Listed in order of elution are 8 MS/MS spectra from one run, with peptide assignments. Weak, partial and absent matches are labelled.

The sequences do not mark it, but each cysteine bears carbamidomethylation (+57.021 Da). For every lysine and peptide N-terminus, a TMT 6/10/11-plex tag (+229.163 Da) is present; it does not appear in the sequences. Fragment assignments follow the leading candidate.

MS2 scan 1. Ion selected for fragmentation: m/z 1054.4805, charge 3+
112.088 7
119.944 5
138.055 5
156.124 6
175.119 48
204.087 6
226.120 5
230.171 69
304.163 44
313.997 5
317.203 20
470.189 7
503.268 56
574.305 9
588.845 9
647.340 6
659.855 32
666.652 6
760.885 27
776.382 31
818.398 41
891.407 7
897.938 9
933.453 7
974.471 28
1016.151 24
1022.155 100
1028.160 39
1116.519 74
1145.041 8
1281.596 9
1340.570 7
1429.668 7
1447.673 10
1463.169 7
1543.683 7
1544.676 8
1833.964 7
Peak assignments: 175.119 = y1 +R | 304.163 = y2 +E | 647.340 = y5 +TIE | 776.382 = y6 +E | 891.407 = y7 +D | 1116.519 = y9 +PQ | 317.203 = b1 +S | 503.268 = b3 +AD | 574.305 = b4 +A | 659.855 = b9++ | 760.885 = b11++ +SD | 818.398 = b12++ +D | 1543.683 = y14-H3PO4 | 974.471 = b16-H3PO4++ | 226.120 = PQ internal | 470.189 = PQDE internal | 112.088 = immonium R-NH3 | 230.171 = whole tag | 1544.676 = y14-H3PO4 13C
ID: SADAGSQKDSDDSAAT[Phospho]PQDETIEER (probable); alternatively SADAGSQKDSDDS[Phospho]AATPQDETIEER (outside chance)
Too few site-determining ions to place the modification firmly.
Elemental formula: C118[13C]8H204N33[15N]2O57P
Calculated mass: 3160.4087 Da
Backbone bonds with an ion: 12 of 24

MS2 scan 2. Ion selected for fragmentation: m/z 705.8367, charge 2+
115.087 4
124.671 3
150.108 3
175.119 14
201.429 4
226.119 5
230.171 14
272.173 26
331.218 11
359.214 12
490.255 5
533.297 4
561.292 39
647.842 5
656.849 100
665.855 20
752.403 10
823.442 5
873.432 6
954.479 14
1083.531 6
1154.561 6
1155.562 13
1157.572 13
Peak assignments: 175.119 = y1 +R | 272.173 = y2 +P | 359.214 = b1 +E | 490.255 = b2 +M | 561.292 = b3 +A | 873.432 = b6 +PQS | 752.403 = y7-H3PO4 | 823.442 = y8-H3PO4 | 331.218 = a1 | 533.297 = a3 | 656.849 = parent-H3PO4++ | 226.119 = PQ internal | 230.171 = whole tag
ID: EMAPQSVS[Phospho]PR (secure)
Elemental formula: C53[13C]4H97N15[15N]O21PS
Calculated mass: 1409.6577 Da
Backbone bonds with an ion: 6 of 9

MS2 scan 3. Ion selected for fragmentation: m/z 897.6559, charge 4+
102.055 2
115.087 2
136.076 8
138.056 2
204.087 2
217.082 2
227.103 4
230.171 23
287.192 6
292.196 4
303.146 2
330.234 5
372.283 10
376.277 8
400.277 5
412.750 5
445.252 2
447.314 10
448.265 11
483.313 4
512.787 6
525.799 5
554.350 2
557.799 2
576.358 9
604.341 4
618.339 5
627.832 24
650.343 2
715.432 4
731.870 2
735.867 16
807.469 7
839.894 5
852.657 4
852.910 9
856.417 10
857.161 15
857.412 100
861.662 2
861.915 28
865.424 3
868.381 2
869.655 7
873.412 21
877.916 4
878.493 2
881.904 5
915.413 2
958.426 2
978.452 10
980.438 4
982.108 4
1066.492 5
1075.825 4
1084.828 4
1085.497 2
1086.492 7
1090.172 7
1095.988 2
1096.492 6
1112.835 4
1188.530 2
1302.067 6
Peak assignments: 376.277 = y1 +K | 447.314 = y2 +A | 576.358 = y3 +E | 448.265 = y5++ +YR | 512.787 = y6++ +E | 627.832 = y8++ +TE | 735.867 = y10++ +TD | 915.413 = y13++ +DED | 287.192 = b1 +G | 400.277 = b2 +L | 557.799 = b9++ | 650.343 = b11++ +GQ | 731.870 = b12++ +Y | 715.432 = y4-NH3 | 878.493 = y5-NH3 | 1095.988 = y16-H3PO4++ | 1188.530 = y18-H3PO4++ | 483.313 = b3-CH4SO | 554.350 = b4-CH4SO | 372.283 = a2 | 102.055 = immonium E | 136.076 = immonium Y | 230.171 = whole tag
ID: GLM[Oxidation]AGGRPEGQYS[Phospho]EDEDTDTEEYREAK (probable); alternatively GLM[Oxidation]AGGRPEGQY[Phospho]SEDEDTDTEEYREAK (outside chance)
Too few site-determining ions to place the modification firmly.
Elemental formula: C140[13C]8H230N37[15N]2O60PS
Calculated mass: 3586.5813 Da
Backbone bonds with an ion: 13 of 26

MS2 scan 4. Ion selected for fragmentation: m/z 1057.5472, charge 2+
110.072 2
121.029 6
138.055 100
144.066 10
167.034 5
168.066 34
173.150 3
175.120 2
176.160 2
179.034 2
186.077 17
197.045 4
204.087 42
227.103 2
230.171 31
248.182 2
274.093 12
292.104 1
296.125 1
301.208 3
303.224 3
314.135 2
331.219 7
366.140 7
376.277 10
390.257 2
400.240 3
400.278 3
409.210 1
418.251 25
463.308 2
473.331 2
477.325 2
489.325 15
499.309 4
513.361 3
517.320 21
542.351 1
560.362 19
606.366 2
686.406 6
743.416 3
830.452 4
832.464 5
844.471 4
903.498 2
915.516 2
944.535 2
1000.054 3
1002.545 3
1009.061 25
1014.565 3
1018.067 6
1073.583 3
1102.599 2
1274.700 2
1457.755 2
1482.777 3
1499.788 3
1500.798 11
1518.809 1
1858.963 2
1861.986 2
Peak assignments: 376.277 = y1 +K | 463.308 = y2 +S | 560.362 = y3 +P | 331.219 = b1 +T | 418.251 = b2 +S | 517.320 = b3 +V | 743.416 = b5 +PE | 830.452 = b6 +S | 1014.565 = b8 +IA | 542.351 = y3-H2O | 686.406 = y5-H3PO4 | 844.471 = y7-H3PO4 | 915.516 = y8-H3PO4 | 1002.545 = y9-H3PO4 | 1073.583 = y10-H3PO4 | 1499.788 = y14-H3PO4 | 400.240 = b2-H2O | 499.309 = b3-H2O | 303.224 = a1 | 390.257 = a2 | 489.325 = a3 | 296.125 = PES-H2O internal | 314.135 = PES internal | 230.171 = whole tag
ID: TSVPESIASAGTGS[Phospho]PSK (probable)
Elemental formula: C81[13C]8H151N20[15N]2O34P
Calculated mass: 2113.0710 Da
Backbone bonds with an ion: 9 of 16

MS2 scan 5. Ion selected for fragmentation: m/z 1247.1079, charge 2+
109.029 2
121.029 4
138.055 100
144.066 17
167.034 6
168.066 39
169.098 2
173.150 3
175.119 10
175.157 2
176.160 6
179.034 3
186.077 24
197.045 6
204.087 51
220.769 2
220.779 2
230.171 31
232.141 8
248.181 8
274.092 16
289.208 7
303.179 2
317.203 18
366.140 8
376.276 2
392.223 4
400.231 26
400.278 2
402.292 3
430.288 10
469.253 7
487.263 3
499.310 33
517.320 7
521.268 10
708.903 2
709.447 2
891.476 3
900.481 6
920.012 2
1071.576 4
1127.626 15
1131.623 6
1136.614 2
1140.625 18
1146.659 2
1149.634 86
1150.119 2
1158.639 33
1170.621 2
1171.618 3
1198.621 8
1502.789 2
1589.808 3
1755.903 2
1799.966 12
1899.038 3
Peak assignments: 175.119 = y1 +R | 232.141 = y2 +G | 303.179 = y3 +A | 400.231 = y4 +P | 317.203 = b1 +S | 430.288 = b2 +L | 517.320 = b3 +S | 469.253 = y5-H3PO4 | 499.310 = b3-H2O | 709.447 = b5-H2O | 1170.621 = b10-H3PO4 | 289.208 = a1 | 402.292 = a2 | 230.171 = whole tag
ID: SLSPLS[Phospho]GTTDTKAES[Phospho]PAGR (outside chance); alternatively SLS[Phospho]PLSGTTDTKAES[Phospho]PAGR (outside chance); alternatively SLSPLS[Phospho]GTTDT[Phospho]KAESPAGR (outside chance); alternatively SLS[Phospho]PLSGTTDT[Phospho]KAESPAGR (outside chance)
Too few site-determining ions to place the modification firmly.

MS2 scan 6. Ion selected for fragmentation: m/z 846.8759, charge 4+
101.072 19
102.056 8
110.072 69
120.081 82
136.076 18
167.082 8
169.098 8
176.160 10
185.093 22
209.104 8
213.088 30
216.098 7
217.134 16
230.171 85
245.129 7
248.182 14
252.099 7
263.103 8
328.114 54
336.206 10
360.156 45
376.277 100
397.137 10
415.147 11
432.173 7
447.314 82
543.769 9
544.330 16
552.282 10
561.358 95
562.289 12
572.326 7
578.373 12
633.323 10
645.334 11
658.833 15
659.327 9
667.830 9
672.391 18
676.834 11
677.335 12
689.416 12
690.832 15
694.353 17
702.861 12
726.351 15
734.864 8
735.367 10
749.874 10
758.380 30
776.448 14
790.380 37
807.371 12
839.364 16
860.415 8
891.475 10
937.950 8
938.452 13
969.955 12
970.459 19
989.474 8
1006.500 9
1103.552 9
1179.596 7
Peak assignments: 376.277 = y1 +K | 447.314 = y2 +A | 561.358 = y3 +N | 689.416 = y4 +Q | 776.448 = y5 +S | 891.475 = y6 +D | 1006.500 = y7 +D | 1103.552 = y8 +P | 552.282 = y8++ | 562.289 = b3 +M[Oxidation]GQ | 633.323 = b4 +A | 544.330 = y3-NH3 | 672.391 = y4-NH3 | 989.474 = y7-NH3 | 543.769 = y8-NH3++ | 860.415 = b7-H3PO4 | 839.364 = b14-H3PO4++ | 185.093 = PD-CO internal | 209.104 = HA internal | 213.088 = PD internal | 216.098 = SQ internal | 217.134 = PF-CO internal | 245.129 = PF internal | 263.103 = FD internal | 328.114 = PDD internal | 360.156 = PFD internal | 415.147 = PDDS internal | 101.072 = immonium Q | 110.072 = immonium H | 120.081 = immonium F | 230.171 = whole tag
ID: M[Oxidation]GQAGS[Phospho]TIS[Phospho]NSHAQPFDFPDDSQNAK (outside chance); alternatively M[Oxidation]GQAGS[Phospho]TISNS[Phospho]HAQPFDFPDDSQNAK (outside chance); alternatively M[Oxidation]GQAGST[Phospho]IS[Phospho]NSHAQPFDFPDDSQNAK (outside chance); alternatively M[Oxidation]GQAGST[Phospho]ISNS[Phospho]HAQPFDFPDDSQNAK (outside chance)
Too few site-determining ions to place the modification firmly.

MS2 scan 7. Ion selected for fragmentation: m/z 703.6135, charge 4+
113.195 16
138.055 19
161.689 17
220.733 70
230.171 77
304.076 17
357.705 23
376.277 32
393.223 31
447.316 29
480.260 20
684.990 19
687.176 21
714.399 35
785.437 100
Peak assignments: 376.277 = y1 +K | 447.316 = y2 +A | 714.399 = b4 | 785.437 = b5 +A | 230.171 = whole tag
ID: QVQEAIAGISSAAQATS[Phospho]PTDEAK (outside chance); alternatively QVQEAIAGISS[Phospho]AAQATSPTDEAK (outside chance); alternatively QVQEAIAGIS[Phospho]SAAQATSPTDEAK (outside chance); alternatively QVQEAIAGISSAAQATSPT[Phospho]DEAK (outside chance)
Too few site-determining ions to place the modification firmly.

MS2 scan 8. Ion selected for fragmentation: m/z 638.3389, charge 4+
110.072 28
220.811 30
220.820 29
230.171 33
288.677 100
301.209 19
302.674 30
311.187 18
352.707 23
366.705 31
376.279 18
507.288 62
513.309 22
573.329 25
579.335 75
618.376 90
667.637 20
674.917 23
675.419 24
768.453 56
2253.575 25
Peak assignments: 376.279 = y1 +K | 675.419 = y4 +EAV | 513.309 = y7++ +HRG | 618.376 = y9++ +PL | 674.917 = y10++ +I | 301.209 = b1 +A | 507.288 = b3-H3PO4 | 302.674 = b4-H3PO4++ | 366.705 = b5-H3PO4++ | 110.072 = immonium H | 230.171 = whole tag
ID: AHS[Phospho]PQGEGEIPLHRGEAVK (secure)
Elemental formula: C102[13C]8H179N30[15N]2O35P
Calculated mass: 2549.3157 Da
Backbone bonds with an ion: 6 of 18

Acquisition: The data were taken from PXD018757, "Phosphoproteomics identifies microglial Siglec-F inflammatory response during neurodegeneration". Species of origin: Mus musculus. Sample details: method: TMT labelled, phosphopeptide enrichment, LC-MS/MS. Protein digestion was performed with trypsin. The technique used to fragment the peptides was HCD.